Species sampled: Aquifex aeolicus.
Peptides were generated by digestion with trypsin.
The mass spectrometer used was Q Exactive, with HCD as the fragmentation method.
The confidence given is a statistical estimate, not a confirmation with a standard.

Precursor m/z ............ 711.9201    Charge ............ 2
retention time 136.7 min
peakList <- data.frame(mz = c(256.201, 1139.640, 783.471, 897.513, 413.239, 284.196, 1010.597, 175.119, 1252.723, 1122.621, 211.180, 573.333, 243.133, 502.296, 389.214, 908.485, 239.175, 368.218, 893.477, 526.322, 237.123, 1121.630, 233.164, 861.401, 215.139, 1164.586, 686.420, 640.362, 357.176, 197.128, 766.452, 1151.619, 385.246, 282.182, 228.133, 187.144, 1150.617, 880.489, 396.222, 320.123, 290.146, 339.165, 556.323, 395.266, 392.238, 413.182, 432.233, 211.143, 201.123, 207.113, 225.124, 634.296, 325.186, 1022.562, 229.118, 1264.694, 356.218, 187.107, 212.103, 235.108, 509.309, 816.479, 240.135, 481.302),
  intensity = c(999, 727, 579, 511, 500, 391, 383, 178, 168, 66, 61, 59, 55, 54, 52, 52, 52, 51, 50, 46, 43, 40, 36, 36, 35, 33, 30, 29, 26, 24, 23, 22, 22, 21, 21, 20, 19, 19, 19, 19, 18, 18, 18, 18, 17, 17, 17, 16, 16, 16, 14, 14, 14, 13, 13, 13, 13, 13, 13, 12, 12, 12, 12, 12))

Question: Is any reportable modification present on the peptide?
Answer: Yes, this peptide has carbamidomethylation on the N-terminus.

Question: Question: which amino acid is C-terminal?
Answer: R (arginine).

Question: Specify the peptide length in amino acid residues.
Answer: The peptide is 12 residues long.

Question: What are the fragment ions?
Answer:
* 175.119 = y1
* 211.143 = PL internal
* 212.103 = NP internal
* 215.139 = LE-CO internal
* 225.124 = LE-H2O internal
* 228.133 = IN internal
* 243.133 = LE internal
* 256.201 = a2
* 282.182 = PLA internal
* 284.196 = b2
* 290.146 = y2
* 325.186 = INP internal
* 339.165 = EIN-H2O internal
* 356.218 = LEI internal
* 357.176 = EIN internal
* 385.246 = a3
* 389.214 = y3
* 392.238 = y7²⁺
* 395.266 = PLAI internal
* 396.222 = NPLA internal
* 413.239 = b3
* 502.296 = y4
* 526.322 = b4
* 573.333 = y5
* 640.362 = b5
* 686.420 = y6
* 783.471 = y7
* 880.489 = y8-NH3
* 897.513 = y8
* 1010.597 = y9
* 1121.630 = y10-H2O
* 1122.621 = y10-NH3
* 1139.640 = y10
* 1252.723 = y11

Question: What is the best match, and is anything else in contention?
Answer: (cam)-LLEINPLAIVDR (strong)

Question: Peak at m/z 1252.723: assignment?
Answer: The ion at m/z 1252.723 is y11, corresponding to the last 11 residues (LEINPLAIVDR), charge 1+.

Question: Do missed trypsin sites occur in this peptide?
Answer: Zero missed sites.

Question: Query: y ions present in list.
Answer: y1, y2, y3, y4, y5, y6, y7, y8, y9, y10 and y11.

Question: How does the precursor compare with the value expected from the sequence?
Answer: Error in ppm: +1.0 (calculated m/z 711.9194).